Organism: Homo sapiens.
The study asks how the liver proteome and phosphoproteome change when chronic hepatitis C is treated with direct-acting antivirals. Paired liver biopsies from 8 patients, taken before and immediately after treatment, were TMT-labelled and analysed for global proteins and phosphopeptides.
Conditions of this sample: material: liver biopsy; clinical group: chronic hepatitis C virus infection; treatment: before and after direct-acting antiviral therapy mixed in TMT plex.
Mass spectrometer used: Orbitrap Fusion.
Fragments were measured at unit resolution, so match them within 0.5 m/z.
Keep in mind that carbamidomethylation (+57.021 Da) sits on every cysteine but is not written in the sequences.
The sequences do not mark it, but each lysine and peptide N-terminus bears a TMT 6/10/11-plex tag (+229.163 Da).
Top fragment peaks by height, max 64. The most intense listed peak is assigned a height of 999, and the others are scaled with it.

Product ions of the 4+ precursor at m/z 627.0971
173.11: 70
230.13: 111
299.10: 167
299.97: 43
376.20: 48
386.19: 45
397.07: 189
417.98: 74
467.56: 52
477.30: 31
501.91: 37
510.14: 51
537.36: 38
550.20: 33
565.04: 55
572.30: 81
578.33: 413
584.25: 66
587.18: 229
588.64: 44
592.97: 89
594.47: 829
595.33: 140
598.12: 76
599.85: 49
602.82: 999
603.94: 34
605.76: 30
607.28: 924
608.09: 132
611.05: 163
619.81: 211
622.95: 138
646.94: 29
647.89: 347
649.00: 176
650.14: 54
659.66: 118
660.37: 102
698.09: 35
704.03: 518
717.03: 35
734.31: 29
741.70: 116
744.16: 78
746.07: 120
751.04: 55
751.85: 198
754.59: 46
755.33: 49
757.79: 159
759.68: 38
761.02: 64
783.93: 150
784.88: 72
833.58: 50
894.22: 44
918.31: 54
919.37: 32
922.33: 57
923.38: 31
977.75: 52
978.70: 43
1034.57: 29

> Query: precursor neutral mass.
2504.359 Da, the result of (m/z minus 1.00728) times 4.

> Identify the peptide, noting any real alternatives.
S(ph)PAPKPSDLRPGDVSSK
Probability correct: 0.99

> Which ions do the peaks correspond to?
376.20 (y1 +K), 550.20 (y3 +SS), 594.47 (y9++), 744.16 (y12++ +PSD), 647.89 (y14+++ +PK), 704.03 (y16+++ +PA), 397.07 (b1 +S(ph)), 659.66 (b8++), 619.81 (b13+++), 611.05 (b8-H3PO4++), 587.18 (b13-H3PO4+++), 537.36 (a3), 602.82 (p-H3PO4++++), 622.95 (p-H2O++++)